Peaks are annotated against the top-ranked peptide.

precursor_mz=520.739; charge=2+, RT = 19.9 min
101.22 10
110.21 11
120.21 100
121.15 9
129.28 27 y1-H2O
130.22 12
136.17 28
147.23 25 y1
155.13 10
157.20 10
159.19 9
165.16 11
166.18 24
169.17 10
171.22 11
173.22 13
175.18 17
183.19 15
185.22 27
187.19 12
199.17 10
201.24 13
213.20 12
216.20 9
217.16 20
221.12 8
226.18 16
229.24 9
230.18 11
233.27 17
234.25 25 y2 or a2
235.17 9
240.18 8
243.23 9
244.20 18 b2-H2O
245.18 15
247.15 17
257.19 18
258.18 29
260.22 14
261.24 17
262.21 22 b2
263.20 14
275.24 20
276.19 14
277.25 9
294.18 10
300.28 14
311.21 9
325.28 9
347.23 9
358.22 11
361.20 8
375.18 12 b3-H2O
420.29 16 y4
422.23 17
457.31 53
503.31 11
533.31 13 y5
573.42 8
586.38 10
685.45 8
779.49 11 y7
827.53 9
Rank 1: FNMDIGESK
Confidence: very strong, 99%
Calculated monoisotopic mass: 1039.4644 Da
Cleavages seen: 4 of 8
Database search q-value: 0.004
Termini: one end was not made by the enzyme
Residues the ladder does not order: F1-N2, M3-D4, G6-S8

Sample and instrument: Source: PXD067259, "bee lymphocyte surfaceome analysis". Taxonomy: Apis mellifera. Conditions of this sample: material: hemocytes; extract: cell-surface tryptic shaving peptides. The enzyme used for digestion was trypsin. Fragmentation: HCD; instrument: Orbitrap Exploris 240. Fragment masses are of low resolution, good to about 0.5 m/z.